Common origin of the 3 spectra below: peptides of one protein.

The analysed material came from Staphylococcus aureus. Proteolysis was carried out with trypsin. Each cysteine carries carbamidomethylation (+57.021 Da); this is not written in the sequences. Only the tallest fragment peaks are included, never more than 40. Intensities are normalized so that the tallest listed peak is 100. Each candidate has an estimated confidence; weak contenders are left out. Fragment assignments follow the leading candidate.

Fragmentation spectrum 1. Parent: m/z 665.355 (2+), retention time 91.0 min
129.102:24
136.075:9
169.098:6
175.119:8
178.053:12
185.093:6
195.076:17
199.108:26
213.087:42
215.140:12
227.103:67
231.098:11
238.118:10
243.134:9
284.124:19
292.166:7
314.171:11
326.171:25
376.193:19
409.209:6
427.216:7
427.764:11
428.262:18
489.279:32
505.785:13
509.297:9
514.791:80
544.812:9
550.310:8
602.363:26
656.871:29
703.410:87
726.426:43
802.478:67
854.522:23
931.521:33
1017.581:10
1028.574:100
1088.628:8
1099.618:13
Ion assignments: 175.119 -> y1 +R | 376.193 -> y3 +NS | 489.279 -> y4 +L | 602.363 -> y5 +L | 703.410 -> y6 +T | 802.478 -> y7 +V | 931.521 -> y8 +E | 1028.574 -> y9 +P | 514.791 -> y9^2 | 1099.618 -> y10 +A | 550.310 -> y10^2 | 231.098 -> b2 +ET | 505.785 -> y9-H2O^2 | 213.087 -> b2-H2O | 284.124 -> b3-H2O | 169.098 -> AP internal | 199.108 -> PE-CO internal | 215.140 -> TL internal | 227.103 -> PE internal | 326.171 -> PEV internal | 427.216 -> PEVT internal
Leading candidate: ETAPEVTLLNSR, 99%
Further peaks fit a co-eluting peptide: ELAYKGQIPGVR, 2+, precursor 665.88. Ions: 243.134 -> b2 | 314.171 -> b3 | 428.262 -> y4 | 726.426 -> y7 | 854.522 -> y8 | 1017.581 -> y9 | 1088.628 -> y10

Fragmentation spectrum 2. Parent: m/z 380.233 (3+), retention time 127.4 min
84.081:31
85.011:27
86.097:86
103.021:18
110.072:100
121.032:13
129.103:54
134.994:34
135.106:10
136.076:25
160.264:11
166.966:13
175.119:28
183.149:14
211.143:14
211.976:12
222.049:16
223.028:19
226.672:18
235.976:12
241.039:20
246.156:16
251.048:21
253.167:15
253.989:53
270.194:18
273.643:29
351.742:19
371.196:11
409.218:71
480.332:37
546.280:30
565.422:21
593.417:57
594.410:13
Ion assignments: 175.119 -> y1 +R | 246.156 -> y2 +A | 409.218 -> y3 +Y | 546.280 -> y4 +H | 273.643 -> y4^2 | 270.194 -> b2 +LR | 480.332 -> b4 +PL | 593.417 -> b5 +L | 253.167 -> b2-NH3 | 565.422 -> a5 | 183.149 -> PL-CO internal | 211.143 -> PL internal | 86.097 -> imm L/I | 110.072 -> imm H | 136.076 -> imm Y
Leading candidate: LRPLLHYAR, 99%

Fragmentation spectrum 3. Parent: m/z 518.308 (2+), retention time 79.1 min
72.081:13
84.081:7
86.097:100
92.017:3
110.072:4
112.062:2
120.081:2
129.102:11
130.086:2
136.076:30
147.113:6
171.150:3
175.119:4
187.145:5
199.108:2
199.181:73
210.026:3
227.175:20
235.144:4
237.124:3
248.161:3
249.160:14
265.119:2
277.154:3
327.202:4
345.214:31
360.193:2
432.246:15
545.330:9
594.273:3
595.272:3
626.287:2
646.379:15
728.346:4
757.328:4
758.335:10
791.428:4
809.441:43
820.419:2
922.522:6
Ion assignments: 147.113 -> y1 +K | 248.161 -> y2 +T | 345.214 -> y3 +P | 432.246 -> y4 +S | 545.330 -> y5 +L | 646.379 -> y6 +T | 809.441 -> y7 +Y | 922.522 -> y8 +I | 227.175 -> b2 +II | 129.102 -> y1-H2O | 130.086 -> y1-NH3 | 327.202 -> y3-H2O | 791.428 -> y7-H2O | 199.181 -> a2 | 199.108 -> PT internal | 237.124 -> YT-CO internal | 249.160 -> IY-CO internal | 265.119 -> YT internal | 277.154 -> IY internal | 84.081 -> imm K-NH3 | 86.097 -> imm L/I | 136.076 -> imm Y
Leading candidate: IIYTLSPTK, 99%

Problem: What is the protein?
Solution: Poly(ribitol-phosphate) beta-N-acetylglucosaminyltransferase TarS (tarS, A0A0H3JPC6).

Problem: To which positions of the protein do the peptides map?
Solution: ETAPEVTLLNSR (136-147), IIYTLSPTK (148-156), LRPLLHYAR (298-306).

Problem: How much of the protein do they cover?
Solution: 30 of the 573 residues, or 5%.